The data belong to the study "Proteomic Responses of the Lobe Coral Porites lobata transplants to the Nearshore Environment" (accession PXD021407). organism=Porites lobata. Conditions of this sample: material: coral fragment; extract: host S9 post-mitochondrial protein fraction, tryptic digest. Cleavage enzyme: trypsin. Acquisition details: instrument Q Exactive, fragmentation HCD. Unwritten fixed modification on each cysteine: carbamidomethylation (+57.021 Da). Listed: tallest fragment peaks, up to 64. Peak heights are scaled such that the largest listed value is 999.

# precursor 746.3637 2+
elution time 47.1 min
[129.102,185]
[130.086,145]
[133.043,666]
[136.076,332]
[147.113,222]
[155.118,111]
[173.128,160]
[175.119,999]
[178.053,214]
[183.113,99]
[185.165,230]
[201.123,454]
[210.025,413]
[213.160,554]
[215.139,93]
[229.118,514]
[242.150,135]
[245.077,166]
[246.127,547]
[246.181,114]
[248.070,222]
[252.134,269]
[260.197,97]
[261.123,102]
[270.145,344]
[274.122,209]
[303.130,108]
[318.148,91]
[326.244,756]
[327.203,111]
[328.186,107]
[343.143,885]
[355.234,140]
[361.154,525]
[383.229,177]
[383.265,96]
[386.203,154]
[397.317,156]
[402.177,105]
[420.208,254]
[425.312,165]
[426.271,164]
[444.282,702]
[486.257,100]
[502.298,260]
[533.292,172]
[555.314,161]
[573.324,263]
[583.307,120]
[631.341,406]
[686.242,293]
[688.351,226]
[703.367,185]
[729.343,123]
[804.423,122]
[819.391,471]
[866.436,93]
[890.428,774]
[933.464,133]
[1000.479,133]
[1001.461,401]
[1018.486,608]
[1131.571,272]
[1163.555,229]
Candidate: LSCIQAMDEPTVK - 99%
Monoisotopic mass: 1490.7109 Da | Precursor error: +1.3 ppm | Matched intensity: 43% | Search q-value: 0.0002 | From protein: Glutamine synthetase (PLOB_00034753, A0ABN8P1U8) | Location: 111-123 | Protein's organism: Porites lobata | Observed mass: 1490.713 Da | Order not shown by the fragments: L1-S2, P10-T11
Peaks accounted for:
[129.102,185] (y1-H2O)
[130.086,145] (y1-NH3)
[133.043,666] (imm C(cam))
[136.076,332] (n/a)
[147.113,222] (y1)
[155.118,111] (n/a)
[173.128,160] (a2)
[175.119,999] (n/a)
[178.053,214] (n/a)
[183.113,99] (b2-H2O)
[185.165,230] (n/a)
[201.123,454] (b2)
[210.025,413] (n/a)
[213.160,554] (n/a)
[215.139,93] (n/a)
[229.118,514] (n/a)
[242.150,135] (n/a)
[245.077,166] (n/a)
[246.127,547] (n/a)
[246.181,114] (y2)
[248.070,222] (n/a)
[252.134,269] (n/a)
[260.197,97] (n/a)
[261.123,102] (n/a)
[270.145,344] (n/a)
[274.122,209] (n/a)
[303.130,108] (n/a)
[318.148,91] (n/a)
[326.244,756] (n/a)
[327.203,111] (n/a)
[328.186,107] (n/a)
[343.143,885] (b3-H2O)
[355.234,140] (n/a)
[361.154,525] (b3)
[383.229,177] (n/a)
[383.265,96] (n/a)
[386.203,154] (n/a)
[397.317,156] (n/a)
[402.177,105] (int CIQ)
[420.208,254] (n/a)
[425.312,165] (n/a)
[426.271,164] (y4-H2O)
[444.282,702] (y4)
[486.257,100] (n/a)
[502.298,260] (n/a)
[533.292,172] (n/a)
[555.314,161] (y5-H2O)
[573.324,263] (y5)
[583.307,120] (n/a)
[631.341,406] (n/a)
[686.242,293] (n/a)
[688.351,226] (y6)
[703.367,185] (n/a)
[729.343,123] (n/a)
[804.423,122] (n/a)
[819.391,471] (y7)
[866.436,93] (n/a)
[890.428,774] (y8)
[933.464,133] (n/a)
[1000.479,133] (y9-H2O)
[1001.461,401] (y9-NH3)
[1018.486,608] (y9)
[1131.571,272] (y10)
[1163.555,229] (n/a)